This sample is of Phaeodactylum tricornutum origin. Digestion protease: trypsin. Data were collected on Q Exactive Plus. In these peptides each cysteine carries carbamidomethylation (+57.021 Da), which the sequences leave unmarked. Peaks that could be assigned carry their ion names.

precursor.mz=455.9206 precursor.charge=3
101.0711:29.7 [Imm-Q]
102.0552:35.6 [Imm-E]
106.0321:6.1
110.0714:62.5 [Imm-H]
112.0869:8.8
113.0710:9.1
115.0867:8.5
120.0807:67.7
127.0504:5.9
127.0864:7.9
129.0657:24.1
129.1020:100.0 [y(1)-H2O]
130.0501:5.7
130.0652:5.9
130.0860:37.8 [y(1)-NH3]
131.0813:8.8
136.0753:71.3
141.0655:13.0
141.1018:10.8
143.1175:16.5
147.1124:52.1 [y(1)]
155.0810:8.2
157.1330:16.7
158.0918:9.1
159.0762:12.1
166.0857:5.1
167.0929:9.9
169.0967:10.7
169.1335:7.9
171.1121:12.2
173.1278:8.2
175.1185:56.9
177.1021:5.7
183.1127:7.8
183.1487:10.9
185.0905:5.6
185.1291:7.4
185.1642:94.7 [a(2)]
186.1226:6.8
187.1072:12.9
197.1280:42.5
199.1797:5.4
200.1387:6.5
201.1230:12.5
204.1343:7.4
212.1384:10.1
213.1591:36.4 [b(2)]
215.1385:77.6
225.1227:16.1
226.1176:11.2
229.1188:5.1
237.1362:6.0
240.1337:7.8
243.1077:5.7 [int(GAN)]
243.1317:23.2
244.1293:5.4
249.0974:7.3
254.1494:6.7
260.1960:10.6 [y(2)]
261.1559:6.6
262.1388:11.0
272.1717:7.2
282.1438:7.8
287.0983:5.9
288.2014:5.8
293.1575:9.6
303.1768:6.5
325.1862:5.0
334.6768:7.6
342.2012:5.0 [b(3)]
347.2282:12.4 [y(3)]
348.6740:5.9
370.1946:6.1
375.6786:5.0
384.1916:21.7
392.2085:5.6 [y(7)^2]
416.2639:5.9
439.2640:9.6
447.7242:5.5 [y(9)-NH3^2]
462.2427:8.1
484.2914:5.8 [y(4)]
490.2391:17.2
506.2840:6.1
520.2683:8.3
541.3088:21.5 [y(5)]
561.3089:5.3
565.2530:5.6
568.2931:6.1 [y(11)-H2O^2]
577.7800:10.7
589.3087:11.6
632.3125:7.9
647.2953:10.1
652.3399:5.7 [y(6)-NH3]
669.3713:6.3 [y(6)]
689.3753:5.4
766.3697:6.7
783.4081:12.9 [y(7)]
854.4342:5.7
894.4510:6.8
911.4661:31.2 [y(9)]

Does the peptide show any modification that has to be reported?
No, there is none to report.

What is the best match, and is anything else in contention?
VLEIGANQGHSLK [high, 99%]

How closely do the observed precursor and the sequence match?
That is an error of -0.9 ppm, since the calculated m/z is 455.9210.

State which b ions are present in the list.
b2 and b3.

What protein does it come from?
Major facilitator superfamily (MFS) profile domain-containing protein (PHATR_33116, B5Y4E0), residues 234 to 246.